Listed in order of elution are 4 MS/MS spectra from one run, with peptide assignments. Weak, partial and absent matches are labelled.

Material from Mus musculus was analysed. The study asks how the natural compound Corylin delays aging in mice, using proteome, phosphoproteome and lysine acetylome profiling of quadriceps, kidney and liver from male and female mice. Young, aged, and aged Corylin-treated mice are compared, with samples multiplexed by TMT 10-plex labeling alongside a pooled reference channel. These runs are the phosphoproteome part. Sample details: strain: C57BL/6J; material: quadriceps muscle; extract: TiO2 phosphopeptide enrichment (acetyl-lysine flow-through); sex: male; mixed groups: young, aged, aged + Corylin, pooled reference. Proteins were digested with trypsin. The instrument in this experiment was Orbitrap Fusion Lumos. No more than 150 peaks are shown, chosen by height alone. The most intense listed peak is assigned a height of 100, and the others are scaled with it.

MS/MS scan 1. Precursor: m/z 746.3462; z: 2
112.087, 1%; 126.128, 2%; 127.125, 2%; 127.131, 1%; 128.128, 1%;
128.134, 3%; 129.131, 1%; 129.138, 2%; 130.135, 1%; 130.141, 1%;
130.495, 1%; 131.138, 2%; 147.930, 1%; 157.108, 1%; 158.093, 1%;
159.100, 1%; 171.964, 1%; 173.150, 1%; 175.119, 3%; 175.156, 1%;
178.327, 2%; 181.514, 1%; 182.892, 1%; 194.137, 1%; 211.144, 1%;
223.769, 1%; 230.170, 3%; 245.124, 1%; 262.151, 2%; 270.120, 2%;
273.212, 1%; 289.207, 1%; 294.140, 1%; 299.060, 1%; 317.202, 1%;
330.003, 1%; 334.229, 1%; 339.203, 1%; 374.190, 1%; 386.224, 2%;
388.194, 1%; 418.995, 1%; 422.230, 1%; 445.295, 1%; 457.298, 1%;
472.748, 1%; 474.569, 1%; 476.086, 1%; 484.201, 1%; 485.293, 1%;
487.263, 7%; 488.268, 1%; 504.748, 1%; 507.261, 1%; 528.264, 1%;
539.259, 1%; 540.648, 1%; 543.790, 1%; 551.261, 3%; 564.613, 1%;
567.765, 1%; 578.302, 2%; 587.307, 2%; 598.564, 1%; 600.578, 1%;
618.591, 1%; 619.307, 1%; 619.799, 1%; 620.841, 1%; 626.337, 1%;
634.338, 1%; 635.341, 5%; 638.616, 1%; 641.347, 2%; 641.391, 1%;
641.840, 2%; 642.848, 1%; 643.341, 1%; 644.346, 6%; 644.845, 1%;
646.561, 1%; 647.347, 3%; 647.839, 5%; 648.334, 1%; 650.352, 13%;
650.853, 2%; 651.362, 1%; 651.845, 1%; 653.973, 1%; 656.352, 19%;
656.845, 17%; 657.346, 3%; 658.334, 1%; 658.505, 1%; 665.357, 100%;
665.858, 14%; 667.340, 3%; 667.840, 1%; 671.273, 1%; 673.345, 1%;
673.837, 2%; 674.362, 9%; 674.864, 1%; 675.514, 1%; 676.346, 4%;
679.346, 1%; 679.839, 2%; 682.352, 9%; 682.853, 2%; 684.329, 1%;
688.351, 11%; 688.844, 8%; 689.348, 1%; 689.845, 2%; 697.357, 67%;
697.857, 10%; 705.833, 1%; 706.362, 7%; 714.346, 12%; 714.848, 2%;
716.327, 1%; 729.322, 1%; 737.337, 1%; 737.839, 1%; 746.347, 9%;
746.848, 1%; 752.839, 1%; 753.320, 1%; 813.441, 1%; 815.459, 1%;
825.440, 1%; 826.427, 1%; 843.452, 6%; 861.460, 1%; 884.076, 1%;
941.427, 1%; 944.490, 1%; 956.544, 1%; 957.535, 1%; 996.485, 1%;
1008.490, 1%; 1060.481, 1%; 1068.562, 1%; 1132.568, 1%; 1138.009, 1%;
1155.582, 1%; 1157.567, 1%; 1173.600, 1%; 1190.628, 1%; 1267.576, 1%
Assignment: (tmt)-S(ph)SVRSDAAM(ox)SR
Chance of being right: 60%
Could also be: (tmt)-SS(ph)VRSDAAM(ox)SR [30%]; (tmt)-SSVRS(ph)DAAM(ox)SR [10%]
From protein: Junctophilin-1 (Jph1, Q9ET80)
Observed mass: 1490.678 Da
Fragment assignments for the leading candidate: 697.36: precursor-H3PO4 2+ | 714.35: precursor-CH4SO 2+ | 697.86: precursor-H3PO4 2+ isotope | 746.35: precursor 2+ | 487.26: y5-CH4SO | 843.45: b6-H3PO4 | 551.26: y5 | 230.17: cleaved tag | 175.12: y1 | 128.13: tag reporter | 386.22: b2-H3PO4 | 714.85: precursor-CH4SO 2+ isotope | 127.13: tag reporter | 126.13: tag reporter | 262.15: y2 | 129.14: tag reporter | 131.14: tag reporter | 127.13: tag reporter | 746.85: precursor 2+ isotope | 129.13: tag reporter | 130.14: tag reporter | 128.13: tag reporter | 245.12: y2-NH3 | 485.29: b3-H3PO4 | 422.23: b6-H3PO4 2+ | 737.84: precursor-NH3 2+ | 130.14: tag reporter | 539.26: y10-H2O 2+ | 941.43: b6 | 472.75: y9-CH4SO 2+ | 737.34: precursor-H2O 2+ | 944.49: y9-CH4SO | 753.32: y7 | 504.75: y9 2+ | 1008.49: y9 | 641.39: b4-H3PO4 | 1132.57: b9-H3PO4 | 157.11: y1-H2O | 112.09: R-NH3 immonium | 484.20: b2 | 488.27: y5-CH4SO isotope | 158.09: y1-NH3

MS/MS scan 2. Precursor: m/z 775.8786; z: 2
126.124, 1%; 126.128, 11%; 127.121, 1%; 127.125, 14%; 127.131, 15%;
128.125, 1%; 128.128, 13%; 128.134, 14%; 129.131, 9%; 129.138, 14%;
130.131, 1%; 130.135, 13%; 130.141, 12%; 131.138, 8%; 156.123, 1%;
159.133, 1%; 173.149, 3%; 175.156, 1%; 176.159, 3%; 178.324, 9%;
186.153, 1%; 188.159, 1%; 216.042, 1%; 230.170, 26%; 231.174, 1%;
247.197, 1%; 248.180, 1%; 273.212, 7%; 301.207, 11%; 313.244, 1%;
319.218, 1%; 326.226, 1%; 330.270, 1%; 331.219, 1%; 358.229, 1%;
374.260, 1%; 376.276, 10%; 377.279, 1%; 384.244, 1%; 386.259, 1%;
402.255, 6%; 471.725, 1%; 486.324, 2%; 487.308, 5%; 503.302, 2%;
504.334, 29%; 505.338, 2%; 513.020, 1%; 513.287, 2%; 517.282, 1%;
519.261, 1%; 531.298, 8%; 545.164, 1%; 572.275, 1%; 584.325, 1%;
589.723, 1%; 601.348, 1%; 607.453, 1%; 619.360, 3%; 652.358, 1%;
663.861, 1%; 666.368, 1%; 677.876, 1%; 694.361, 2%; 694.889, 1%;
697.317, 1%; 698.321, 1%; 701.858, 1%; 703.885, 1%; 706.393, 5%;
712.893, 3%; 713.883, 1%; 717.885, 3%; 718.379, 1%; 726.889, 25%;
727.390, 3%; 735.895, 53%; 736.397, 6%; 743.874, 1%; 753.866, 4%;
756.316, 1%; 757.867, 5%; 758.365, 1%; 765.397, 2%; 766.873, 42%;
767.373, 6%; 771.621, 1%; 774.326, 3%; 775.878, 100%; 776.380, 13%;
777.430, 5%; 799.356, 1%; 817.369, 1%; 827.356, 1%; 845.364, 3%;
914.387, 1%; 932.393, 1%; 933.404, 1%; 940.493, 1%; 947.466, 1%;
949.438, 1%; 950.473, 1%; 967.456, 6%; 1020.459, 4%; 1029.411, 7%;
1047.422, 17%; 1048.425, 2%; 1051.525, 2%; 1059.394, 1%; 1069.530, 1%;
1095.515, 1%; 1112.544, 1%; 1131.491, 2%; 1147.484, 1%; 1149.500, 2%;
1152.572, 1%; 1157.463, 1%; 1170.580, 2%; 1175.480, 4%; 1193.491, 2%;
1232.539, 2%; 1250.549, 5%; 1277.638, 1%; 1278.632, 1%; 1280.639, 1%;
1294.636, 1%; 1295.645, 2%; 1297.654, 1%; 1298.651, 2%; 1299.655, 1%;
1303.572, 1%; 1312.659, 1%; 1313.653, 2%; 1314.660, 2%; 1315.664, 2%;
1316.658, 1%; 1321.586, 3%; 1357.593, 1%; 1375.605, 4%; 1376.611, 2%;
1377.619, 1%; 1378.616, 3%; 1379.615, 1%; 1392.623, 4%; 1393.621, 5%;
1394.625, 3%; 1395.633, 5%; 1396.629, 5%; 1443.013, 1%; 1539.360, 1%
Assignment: (tmt)-ATEY(ph)ASDQK(tmt)
Chance of being right: 99%
From protein: Nebulin (Neb, A0A571BF58)
Observed mass: 1549.743 Da
Order taken from the database: Y4-A5
Fragment assignments: 775.88: precursor 2+ | 766.87: precursor-H2O 2+ | 504.33: y2 | 230.17: cleaved tag | 726.89: precursor-H3PO4 2+ | 1047.42: b7 | 127.13: tag reporter | 128.13: tag reporter | 129.14: tag reporter | 127.13: tag reporter | 130.14: tag reporter | 128.13: tag reporter | 776.38: precursor 2+ isotope | 130.14: tag reporter | 301.21: b1 | 126.13: tag reporter | 376.28: y1 | 129.13: tag reporter | 131.14: tag reporter | 531.30: b3 | 1029.41: b7-H2O | 273.21: a1 | 402.26: b2 | 767.37: precursor-H2O 2+ isotope | 706.39: y4 | 487.31: y2-NH3 | 1250.55: y8 | 1020.46: y6 | 1175.48: b8 | 845.36: b5 | 727.39: precursor-H3PO4 2+ isotope | 619.36: y3 | 1232.54: y8-H2O | 1149.50: y7 | 1131.49: y7-H2O | 486.32: y2-H2O | 505.34: y2 isotope | 1048.43: b7 isotope | 503.30: a3 | 513.29: b3-H2O | 756.32: b4-H2O | 817.37: a5 | 374.26: a2 | 932.39: b6 | 231.17: cleaved tag isotope | 384.24: b2-H2O | 377.28: y1 isotope | 914.39: b6-H2O | 827.36: b5-H2O | 130.13: tag reporter | 128.13: tag reporter | 1157.46: b8-H2O | 1147.48: a8 | 933.40: b6 isotope | 126.12: tag reporter | 216.04: Y(ph) immonium | 127.12: tag reporter | 545.16: internal TEY(ph)A | 601.35: y3-H2O

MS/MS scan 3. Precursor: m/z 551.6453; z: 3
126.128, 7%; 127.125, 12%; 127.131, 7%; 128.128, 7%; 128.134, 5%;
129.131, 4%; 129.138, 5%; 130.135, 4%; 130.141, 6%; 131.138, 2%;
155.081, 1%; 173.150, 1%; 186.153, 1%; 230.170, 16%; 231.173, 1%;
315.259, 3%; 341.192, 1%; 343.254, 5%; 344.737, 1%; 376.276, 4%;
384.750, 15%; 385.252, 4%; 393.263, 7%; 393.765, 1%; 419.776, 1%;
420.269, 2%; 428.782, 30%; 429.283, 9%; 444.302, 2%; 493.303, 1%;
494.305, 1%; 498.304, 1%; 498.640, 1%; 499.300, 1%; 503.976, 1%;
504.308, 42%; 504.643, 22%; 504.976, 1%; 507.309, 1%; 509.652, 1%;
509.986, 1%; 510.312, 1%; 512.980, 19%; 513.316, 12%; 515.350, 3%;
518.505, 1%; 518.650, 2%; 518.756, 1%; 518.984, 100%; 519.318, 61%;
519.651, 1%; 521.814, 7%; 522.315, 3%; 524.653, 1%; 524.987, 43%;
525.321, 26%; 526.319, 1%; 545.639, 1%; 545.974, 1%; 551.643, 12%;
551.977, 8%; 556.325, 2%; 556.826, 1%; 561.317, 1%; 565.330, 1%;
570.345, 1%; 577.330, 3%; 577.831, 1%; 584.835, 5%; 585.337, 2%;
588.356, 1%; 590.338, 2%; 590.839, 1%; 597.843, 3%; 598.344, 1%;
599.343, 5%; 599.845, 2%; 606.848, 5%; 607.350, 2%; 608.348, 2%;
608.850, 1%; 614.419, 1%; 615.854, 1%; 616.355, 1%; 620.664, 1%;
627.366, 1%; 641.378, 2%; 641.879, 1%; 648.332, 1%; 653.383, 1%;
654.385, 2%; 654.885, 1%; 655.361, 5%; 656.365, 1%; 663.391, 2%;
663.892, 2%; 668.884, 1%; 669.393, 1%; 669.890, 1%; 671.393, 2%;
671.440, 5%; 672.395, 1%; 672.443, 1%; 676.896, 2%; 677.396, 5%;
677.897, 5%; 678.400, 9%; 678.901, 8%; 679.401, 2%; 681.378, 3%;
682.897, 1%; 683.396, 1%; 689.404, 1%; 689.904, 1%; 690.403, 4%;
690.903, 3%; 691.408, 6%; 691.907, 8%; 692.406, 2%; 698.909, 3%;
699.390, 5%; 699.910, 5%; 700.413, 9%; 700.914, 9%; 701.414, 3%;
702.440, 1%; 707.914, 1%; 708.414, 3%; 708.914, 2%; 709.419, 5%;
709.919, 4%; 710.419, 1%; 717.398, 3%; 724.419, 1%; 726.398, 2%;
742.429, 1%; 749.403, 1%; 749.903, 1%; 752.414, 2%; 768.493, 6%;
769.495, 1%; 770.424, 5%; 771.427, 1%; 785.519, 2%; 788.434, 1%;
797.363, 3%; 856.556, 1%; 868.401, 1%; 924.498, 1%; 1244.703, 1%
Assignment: (tmt)-LTS(ph)GEAPGVRK(tmt)
Chance of being right: 99%
From protein: Titin (Ttn, A2ASS6)
Observed mass: 1651.914 Da
Order taken from the database: G8-R10
Fragment assignments: 518.98: precursor-H3PO4 3+ | 519.32: precursor-H3PO4 3+ isotope | 428.78: y6 2+ | 230.17: cleaved tag | 384.75: y5-NH3 2+ | 127.13: tag reporter | 551.64: precursor 3+ | 429.28: y6 2+ isotope | 551.98: precursor 3+ isotope | 128.13: tag reporter | 521.81: y8 2+ | 127.13: tag reporter | 126.13: tag reporter | 393.26: y5 2+ | 130.14: tag reporter | 768.49: y5-NH3 | 343.25: b1 | 128.13: tag reporter | 699.39: b5-H3PO4 | 671.44: y4-NH3 | 606.85: y10-H3PO4 2+ | 129.14: tag reporter | 770.42: b6-H3PO4 | 129.13: tag reporter | 376.28: y1 | 130.14: tag reporter | 385.25: y5-NH3 2+ isotope | 315.26: a1 | 797.36: b5 | 515.35: y2-NH3 | 522.32: y8 2+ isotope | 131.14: tag reporter | 556.33: y9-H3PO4 2+ | 590.34: b10-H3PO4 2+ | 420.27: y6-NH3 2+ | 607.35: y10-H3PO4 2+ isotope | 785.52: y5 | 444.30: b2 | 393.77: y5 2+ isotope | 545.64: precursor-H2O 3+ | 614.42: y3-NH3 | 769.50: y5-NH3 isotope | 570.35: b4-H3PO4 | 868.40: b6 | 771.43: b6-H3PO4 isotope | 556.83: y9-H3PO4 2+ isotope | 672.44: y4-NH3 isotope | 155.08: internal PG | 519.65: precursor-H3PO4 3+ 2nd isotope | 924.50: b8-H3PO4 | 590.84: b10-H3PO4 2+ isotope | 856.56: y6 | 231.17: cleaved tag isotope | 493.30: y7 2+ | 545.97: precursor-H2O 3+ isotope | 344.74: y4 2+

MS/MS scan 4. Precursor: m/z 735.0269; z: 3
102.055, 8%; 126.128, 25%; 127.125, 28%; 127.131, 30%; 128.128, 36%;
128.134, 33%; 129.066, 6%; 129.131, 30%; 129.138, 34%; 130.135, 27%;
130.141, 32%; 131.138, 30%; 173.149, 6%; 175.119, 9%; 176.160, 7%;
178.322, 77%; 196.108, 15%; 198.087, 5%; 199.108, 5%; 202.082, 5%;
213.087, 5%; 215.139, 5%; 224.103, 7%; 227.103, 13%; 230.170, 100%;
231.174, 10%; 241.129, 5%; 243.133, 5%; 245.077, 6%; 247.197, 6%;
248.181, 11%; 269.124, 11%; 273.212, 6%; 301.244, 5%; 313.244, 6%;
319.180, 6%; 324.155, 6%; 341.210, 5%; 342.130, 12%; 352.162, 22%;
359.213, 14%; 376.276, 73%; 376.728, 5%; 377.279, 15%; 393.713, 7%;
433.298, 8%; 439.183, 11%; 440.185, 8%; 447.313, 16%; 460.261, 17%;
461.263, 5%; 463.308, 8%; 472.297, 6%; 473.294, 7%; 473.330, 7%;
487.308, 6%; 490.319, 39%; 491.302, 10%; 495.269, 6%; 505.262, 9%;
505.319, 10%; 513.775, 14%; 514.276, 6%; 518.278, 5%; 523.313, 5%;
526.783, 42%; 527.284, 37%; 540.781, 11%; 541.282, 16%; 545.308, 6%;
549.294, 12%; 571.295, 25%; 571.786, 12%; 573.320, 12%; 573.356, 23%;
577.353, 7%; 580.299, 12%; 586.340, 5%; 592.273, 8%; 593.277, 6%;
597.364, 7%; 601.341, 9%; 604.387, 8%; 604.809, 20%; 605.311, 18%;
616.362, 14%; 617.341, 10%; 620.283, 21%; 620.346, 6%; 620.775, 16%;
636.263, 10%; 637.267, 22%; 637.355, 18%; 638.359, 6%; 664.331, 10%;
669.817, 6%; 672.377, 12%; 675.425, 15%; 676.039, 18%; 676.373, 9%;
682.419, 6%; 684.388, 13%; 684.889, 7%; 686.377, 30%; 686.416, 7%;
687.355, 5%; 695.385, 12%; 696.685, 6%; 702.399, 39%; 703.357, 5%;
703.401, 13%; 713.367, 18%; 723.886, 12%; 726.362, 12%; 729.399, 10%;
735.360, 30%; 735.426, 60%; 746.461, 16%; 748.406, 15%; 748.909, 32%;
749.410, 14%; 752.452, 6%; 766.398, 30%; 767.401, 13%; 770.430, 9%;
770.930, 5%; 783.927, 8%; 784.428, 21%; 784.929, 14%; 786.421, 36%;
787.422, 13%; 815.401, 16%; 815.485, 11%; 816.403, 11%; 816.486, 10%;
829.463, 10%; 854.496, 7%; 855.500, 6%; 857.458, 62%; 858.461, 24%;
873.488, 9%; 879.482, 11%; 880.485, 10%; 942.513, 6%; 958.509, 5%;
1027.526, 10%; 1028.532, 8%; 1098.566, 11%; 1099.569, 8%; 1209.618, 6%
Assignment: (tmt)-LEEAGGATS(ph)AQIEM(ox)NK(tmt)
Chance of being right: 80%
Could also be: (tmt)-LEEAGGAT(ph)SAQIEM(ox)NK(tmt) [20%]
Observed mass: 2202.059 Da
Fragment assignments for the leading candidate: 230.17: cleaved tag | 376.28: y1 | 857.46: b7 | 702.40: y4-CH4SO | 490.32: y2 | 786.42: b6 | 128.13: tag reporter | 129.14: tag reporter | 128.13: tag reporter | 130.14: tag reporter | 131.14: tag reporter | 766.40: y4 | 127.13: tag reporter | 129.13: tag reporter | 127.13: tag reporter | 130.14: tag reporter | 126.13: tag reporter | 858.46: b7 isotope | 573.36: y3-CH4SO | 637.36: y3 | 377.28: y1 isotope | 767.40: y4 isotope | 703.40: y4-CH4SO isotope | 787.42: b6 isotope | 672.38: b4 | 879.48: y5 | 1098.57: b10-H3PO4 | 815.49: y5-CH4SO | 1027.53: b9-H3PO4 | 231.17: cleaved tag isotope | 816.49: y5-CH4SO isotope | 880.49: y5 isotope | 729.40: b5 | 829.46: a7 | 601.34: b3 | 1099.57: b10-H3PO4 isotope | 1028.53: b9-H3PO4 isotope | 102.06: E immonium | 473.29: y2-NH3 | 319.18: y3 2+ | 495.27: y6-H2O 2+ | 638.36: y3 isotope | 472.30: b2 | 958.51: b8